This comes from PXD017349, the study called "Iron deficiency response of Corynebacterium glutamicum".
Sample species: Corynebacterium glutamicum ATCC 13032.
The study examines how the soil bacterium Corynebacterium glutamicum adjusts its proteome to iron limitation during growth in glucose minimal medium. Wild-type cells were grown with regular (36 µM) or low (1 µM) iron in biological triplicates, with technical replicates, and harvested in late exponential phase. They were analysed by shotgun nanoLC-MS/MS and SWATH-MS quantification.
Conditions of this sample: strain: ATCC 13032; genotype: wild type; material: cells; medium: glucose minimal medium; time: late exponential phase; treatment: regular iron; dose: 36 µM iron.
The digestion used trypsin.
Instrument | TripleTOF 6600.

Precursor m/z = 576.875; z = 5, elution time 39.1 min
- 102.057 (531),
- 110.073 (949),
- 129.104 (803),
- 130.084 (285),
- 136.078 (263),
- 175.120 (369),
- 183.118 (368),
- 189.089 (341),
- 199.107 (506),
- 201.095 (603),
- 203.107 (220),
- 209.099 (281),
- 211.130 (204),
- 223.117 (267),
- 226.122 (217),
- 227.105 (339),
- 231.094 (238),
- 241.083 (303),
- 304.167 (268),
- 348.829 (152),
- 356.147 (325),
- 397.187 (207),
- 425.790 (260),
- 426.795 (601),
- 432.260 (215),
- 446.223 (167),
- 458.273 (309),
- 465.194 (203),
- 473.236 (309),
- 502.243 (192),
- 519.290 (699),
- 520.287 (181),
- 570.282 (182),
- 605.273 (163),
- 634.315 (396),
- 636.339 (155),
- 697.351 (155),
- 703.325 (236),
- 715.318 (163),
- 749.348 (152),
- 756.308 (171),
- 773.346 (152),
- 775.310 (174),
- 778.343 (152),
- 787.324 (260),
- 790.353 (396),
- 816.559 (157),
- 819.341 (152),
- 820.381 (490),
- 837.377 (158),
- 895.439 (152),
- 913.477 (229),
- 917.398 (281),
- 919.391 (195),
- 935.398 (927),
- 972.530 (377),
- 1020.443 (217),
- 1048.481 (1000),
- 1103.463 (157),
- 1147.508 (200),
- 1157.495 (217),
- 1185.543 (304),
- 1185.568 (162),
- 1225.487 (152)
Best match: SEGKAPLTEVPEEEQAHLDADDSKER
Posterior probability: 99%
Elemental formula: C119H190N34O49 | Monoisotopic mass: 2879.3421 Da | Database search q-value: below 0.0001 | Neutral mass: 2879.339 Da
What each peak is: 110.073 imm(H); 175.120 y1; 189.089 a2; 304.167 y2; 356.147 int PEE; 432.260 y3; 473.236 b5; 519.290 y4; 570.282 b6; 634.315 y5; 749.348 y6; 820.381 y7; 895.439 b9-H2O; 913.477 b9; 917.398 y8-H2O; 935.398 y8; 1048.481 y9; 1147.508 y20-NH3 2+; 1185.543 y10